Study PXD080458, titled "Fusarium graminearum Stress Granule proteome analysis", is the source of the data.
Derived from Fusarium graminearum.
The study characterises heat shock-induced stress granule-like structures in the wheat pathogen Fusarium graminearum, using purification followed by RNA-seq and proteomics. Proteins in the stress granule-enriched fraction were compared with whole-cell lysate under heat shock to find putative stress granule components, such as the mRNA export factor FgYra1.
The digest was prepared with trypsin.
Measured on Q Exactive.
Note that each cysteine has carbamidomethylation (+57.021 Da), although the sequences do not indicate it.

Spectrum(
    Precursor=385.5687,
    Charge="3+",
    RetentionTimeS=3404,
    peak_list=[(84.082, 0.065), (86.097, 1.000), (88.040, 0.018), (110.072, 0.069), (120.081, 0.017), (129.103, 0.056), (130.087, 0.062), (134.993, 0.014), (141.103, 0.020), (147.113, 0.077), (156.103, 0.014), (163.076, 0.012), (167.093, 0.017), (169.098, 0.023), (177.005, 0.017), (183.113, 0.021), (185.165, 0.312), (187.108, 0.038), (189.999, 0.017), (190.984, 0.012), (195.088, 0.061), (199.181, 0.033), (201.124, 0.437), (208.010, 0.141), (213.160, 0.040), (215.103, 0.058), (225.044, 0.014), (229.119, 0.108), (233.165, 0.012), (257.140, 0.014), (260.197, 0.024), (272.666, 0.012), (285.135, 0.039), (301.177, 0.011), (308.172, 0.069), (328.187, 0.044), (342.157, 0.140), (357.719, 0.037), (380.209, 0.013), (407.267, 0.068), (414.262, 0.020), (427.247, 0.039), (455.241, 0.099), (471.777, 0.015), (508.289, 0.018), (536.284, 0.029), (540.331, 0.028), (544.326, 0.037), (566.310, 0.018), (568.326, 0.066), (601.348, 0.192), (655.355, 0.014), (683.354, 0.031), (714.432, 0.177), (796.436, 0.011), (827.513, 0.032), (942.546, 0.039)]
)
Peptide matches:
  LVDLLGHFLK - 99%
Share of listed intensity explained: 85%
Bond coverage: 8 of 9
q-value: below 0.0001
Protein match: Negative acting factor (FUG_LOCUS431747, A0A4V6JA31)
Species: Gibberella zeae
Order not shown by the fragments: L1-V2
What each peak is:
mz,ion
84.08,K-17 immonium
86.10,L/I immonium
88.04,D immonium
110.07,H immonium
120.08,F immonium
129.10,y1-18
130.09,y1-17
147.11,y1
167.09,int. GH-28
185.17,a2
187.11,int. VD-28
195.09,int. GH
201.12,int. DL-28
213.16,b2
215.10,int. VD
229.12,int. DL
257.14,int. HF-28
260.20,y2
272.67,y4^2+
285.14,int. HF
301.18,y5^2+
308.17,int. LGH
328.19,b3
342.16,int. GHF
357.72,y6^2+
407.27,y3
414.26,y7^2+
455.24,int. LGHF
471.78,y8^2+
544.33,y4
601.35,y5
714.43,y6
827.51,y7
942.55,y8